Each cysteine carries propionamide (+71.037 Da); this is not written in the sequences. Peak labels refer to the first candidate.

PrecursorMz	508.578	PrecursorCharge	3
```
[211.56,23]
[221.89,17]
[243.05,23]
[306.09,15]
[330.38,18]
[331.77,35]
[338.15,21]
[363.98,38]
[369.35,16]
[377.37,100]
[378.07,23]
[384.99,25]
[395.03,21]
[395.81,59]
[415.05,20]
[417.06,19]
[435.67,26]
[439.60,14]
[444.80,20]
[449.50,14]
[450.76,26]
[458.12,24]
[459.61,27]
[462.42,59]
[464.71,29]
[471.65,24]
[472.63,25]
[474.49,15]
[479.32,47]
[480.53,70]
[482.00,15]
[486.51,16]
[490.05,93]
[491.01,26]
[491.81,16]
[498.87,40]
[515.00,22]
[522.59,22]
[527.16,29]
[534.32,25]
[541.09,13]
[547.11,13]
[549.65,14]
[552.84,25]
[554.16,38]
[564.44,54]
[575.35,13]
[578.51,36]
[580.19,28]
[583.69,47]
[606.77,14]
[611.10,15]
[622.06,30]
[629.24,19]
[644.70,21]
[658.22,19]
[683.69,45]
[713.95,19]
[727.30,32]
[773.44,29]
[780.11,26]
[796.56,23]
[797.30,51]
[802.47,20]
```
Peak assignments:
y3 +QNR: 417.06
y4 +F: 564.44
y5 +Y: 727.30
y9++: 583.69
y11++ +AQ: 683.69
b8: 797.30
b9++ +Y: 480.53
b10++ +F: 554.16
What it could be:
- GTAQNPDIYFQNR [99%]
Elemental formula: C66H98N20O22 | Theoretical neutral mass: 1522.7165 Da | Species: Desulfovibrio falkowii | Stretches of unproven order: G1-T2, A3-Q4, N5-I8, Q11-R13

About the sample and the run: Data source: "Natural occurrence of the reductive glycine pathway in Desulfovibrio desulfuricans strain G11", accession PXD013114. Biological source: Desulfovibrio falkowii. Sample conditions: strain: G11 (DSM 7057); material: cells; medium: heterotrophic (acetate/H2/CO2/sulphate); time: late exponential phase. Protease for the digest: trypsin. Tandem mass spectra were obtained on LTQ Orbitrap by means of CID fragmentation. The fragment scans are low resolution (about ±0.5 m/z).